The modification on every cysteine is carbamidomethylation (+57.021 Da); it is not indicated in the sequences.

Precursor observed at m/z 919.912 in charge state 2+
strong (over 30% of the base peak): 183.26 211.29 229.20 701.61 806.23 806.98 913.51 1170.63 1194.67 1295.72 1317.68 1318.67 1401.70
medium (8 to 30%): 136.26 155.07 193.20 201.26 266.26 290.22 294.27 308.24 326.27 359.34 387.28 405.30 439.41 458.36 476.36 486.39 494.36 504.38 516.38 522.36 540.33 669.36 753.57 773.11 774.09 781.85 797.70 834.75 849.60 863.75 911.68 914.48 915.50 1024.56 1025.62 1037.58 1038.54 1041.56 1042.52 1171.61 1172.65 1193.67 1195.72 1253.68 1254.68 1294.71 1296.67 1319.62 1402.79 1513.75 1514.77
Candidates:
#1 [+42.0106]-EGPPVFEQPEM[+15.9949]TYEK - tentative
Observed mass: 1837.809 Da
Peak annotations: imm(Y) (136.26) | a(2) (201.26) | b(2)-18 (211.29) | b(2) (229.20) | b(3)-18 (308.24) | b(3) (326.27) | b(4)-18 (405.30) | y(3) (439.41) | a(5) (494.36) | b(5)-18 (504.38) | b(5) (522.36) | y(4) (540.33) | b(6) or y(5)-18 (669.36) | y(13)^2+ (806.23) | y(14)^2+ (834.75) | y(7) (913.51) | y(7) iso1 (914.48) | y(8)-17 (1024.56) | y(8)-17 iso1 (1025.62) | y(8) (1041.56) | y(8) iso1 (1042.52) | y(9) (1170.63) | y(9) iso1 (1171.61) | y(10) (1317.68) | y(10) iso1 (1318.67) | y(12) (1513.75)

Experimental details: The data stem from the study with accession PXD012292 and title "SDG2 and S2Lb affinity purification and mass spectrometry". The biological source of the sample is Arabidopsis thaliana. Sample conditions: material: seedlings; time: 10 days old. The peptides come from proteins digested with trypsin. MS used: Orbitrap Fusion. Fragment m/z values are accurate only to about 0.5.